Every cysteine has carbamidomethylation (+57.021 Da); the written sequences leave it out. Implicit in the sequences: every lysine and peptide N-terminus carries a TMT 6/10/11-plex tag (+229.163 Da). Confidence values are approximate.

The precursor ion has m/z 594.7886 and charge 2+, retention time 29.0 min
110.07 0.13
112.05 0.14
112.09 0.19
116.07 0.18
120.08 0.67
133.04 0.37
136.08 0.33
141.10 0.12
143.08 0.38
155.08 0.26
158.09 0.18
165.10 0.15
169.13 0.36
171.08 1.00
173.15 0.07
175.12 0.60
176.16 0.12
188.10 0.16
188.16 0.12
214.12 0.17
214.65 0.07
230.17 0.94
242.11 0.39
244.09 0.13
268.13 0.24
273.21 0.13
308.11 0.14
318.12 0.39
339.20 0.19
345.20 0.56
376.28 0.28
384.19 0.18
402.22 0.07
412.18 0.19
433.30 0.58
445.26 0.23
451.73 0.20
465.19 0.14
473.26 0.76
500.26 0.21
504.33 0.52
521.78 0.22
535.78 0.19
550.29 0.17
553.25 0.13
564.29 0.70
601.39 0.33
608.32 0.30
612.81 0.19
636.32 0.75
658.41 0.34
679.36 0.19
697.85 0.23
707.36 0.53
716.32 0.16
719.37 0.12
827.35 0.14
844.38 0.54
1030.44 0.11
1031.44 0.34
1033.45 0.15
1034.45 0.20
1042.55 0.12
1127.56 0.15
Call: DQYAFCR, near certain, 99%
Mods: only the fixed ones
Calculated mass: 1187.5596 Da
Precursor mass error: +2.5 ppm
Backbone bonds with an ion: 5 of 6
Protein's organism: Mus musculus
Residues whose order the peaks leave open: F5-C6
Annotation: 112.09 (R-17 immonium), 120.08 (F immonium), 133.04 (C(cam) immonium), 136.08 (Y immonium), 158.09 (y1-17), 175.12 (y1), 230.17 (tag ion), 318.12 (y2-17), 345.20 (b1), 445.26 (a2), 465.19 (y3-17), 473.26 (b2), 553.25 (y4), 608.32 (a3), 636.32 (b3), 679.36 (a4), 707.36 (b4), 716.32 (y5), 827.35 (y6-17), 844.38 (y6)

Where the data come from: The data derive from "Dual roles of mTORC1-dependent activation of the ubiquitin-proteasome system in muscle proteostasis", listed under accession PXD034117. In terms of species, the sample is from Mus musculus. Sample conditions: material: skeletal muscle. enzyme=trypsin. Acquired on Q Exactive HF.